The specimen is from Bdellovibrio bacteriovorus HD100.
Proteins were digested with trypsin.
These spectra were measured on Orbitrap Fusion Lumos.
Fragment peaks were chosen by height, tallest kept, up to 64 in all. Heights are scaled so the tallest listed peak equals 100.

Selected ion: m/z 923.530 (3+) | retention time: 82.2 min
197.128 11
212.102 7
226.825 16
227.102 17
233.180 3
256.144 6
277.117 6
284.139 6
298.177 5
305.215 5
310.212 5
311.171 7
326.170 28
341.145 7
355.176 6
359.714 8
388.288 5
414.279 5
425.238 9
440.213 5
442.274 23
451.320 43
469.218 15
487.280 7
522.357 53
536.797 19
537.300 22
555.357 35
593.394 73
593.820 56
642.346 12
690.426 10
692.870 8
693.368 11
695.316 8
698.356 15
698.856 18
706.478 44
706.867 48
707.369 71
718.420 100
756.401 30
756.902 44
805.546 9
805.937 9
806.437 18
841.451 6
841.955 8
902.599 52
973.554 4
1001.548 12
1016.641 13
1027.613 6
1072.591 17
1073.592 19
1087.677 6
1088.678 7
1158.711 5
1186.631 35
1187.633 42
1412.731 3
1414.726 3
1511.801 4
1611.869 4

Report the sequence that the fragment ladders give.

Charge 3+ and m/z 923.530 put the neutral mass of the precursor at 2767.568 Da.

Beginning at water plus a proton (19.018), read the y ions from the C-terminus:
y1 451.320: +432.302 = K(+304.21)
y2 522.357: +71.037 = A
y3 593.394: +71.037 = A
y4 706.478: +113.084 = L/I
y5 805.546: +99.068 = V
y6 902.599: +97.053 = P
y7 1016.641: +114.042 = N
y8 1087.677: +71.036 = A
y9 1158.711: +71.034 = A
MH+ - last y ion: 1609.86 = a gap, not read here

b ladder, read from the N-terminal end, beginning with a proton (1.007):
b1 442.274: +441.267 = H with the terminal +304.21
b2 555.357: +113.083 = L/I
b3 718.420: +163.063 = Y
b5 1001.548: +283.128 = a mass that would fit P + W
b6 1072.591: +71.043 = A
b7 1186.631: +114.040 = N
b9 1412.731: +226.100 = a mass that would fit E + P
b10 1511.801: +99.070 = V

Joining the ladders at b 1511.801 and y 1158.711: 99.07 = V

From these steps alone: [+304.2071]-HLY<283.128>AN<226.100>VVAANPVLAAK[+304.2071]. I and L are not distinguished.

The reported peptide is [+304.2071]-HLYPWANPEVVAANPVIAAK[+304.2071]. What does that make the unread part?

Gap 283.128 -> PW (283.132)
Gap 226.100 -> PE (226.095)
Total: 2767.567 Da calculated, 2767.568 Da from the precursor.

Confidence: almost certain, 99%
What each peak is:
197.128 internal-PV
212.102 internal-NP
227.102 internal-PE
256.144 internal-PW-CO
284.139 internal-PW
305.215 intact tag
310.212 internal-PVI
311.171 internal-NPV
326.170 internal-PEV
341.145 internal-NPE
355.176 internal-PWA
359.714 b3 2+
414.279 a1
425.238 internal-PEVV
440.213 internal-NPEV
442.274 b1
451.320 y1
469.218 internal-PWAN
522.357 y2
536.797 b6 2+
537.300 b6 2+ 13C
555.357 b2
593.394 y3
593.820 b7 2+
642.346 b8 2+
690.426 a3
695.316 internal-PWANPE
698.356 b9-NH3 2+
698.856 b9-NH3 2+ 13C
706.478 y4
706.867 b9 2+
707.369 b9 2+ 13C
718.420 b3
756.401 b10 2+
756.902 b10 2+ 13C
805.546 y5
805.937 b11 2+
841.451 b12 2+
841.955 b12 2+ 13C
902.599 y6
973.554 a5
1001.548 b5
1016.641 y7
1072.591 b6
1073.592 b6 13C
1087.677 y8
1088.678 y8 13C
1158.711 y9
1186.631 b7
1187.633 b7 13C
1412.731 b9
1511.801 b10